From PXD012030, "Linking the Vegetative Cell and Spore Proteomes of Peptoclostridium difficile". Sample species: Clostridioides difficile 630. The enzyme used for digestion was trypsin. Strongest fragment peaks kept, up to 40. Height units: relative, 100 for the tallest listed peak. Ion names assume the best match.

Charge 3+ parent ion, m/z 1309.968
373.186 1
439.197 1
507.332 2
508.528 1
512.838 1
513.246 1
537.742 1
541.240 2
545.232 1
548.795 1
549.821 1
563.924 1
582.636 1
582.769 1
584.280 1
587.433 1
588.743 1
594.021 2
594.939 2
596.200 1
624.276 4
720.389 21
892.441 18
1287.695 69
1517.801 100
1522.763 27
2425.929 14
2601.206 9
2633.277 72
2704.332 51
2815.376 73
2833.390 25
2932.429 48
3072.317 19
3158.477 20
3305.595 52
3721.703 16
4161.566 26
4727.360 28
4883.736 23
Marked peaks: int. QPF = 373.186; b3 = 439.197; b5 = 624.276; y7 = 720.389; y9 = 892.441; y13 = 1287.695; y15 = 1517.801; y25 = 2633.277; y26 = 2704.332; y27-H2O = 2815.376; y27 = 2833.390; y28 = 2932.429
Sequences that fit:
* FYQGQPFQVEAPNFAELEVTDTEPGIKGDTASNVTK, high, 90%
Calculated monoisotopic mass: 3926.8850 Da
Matched intensity: 65%
Bonds covered: 10 of 35
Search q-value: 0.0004
Protein match: Elongation factor P (efp, Q18BA9)
Location: 115-150
Organism: Clostridioides difficile
Precursor neutral mass: 3926.882 Da
Stretches of unproven order: F1-Q3, G4-Q5, P6-Q8, P12-D21, T22-E23, P24-K27, G28-D29, T30-K36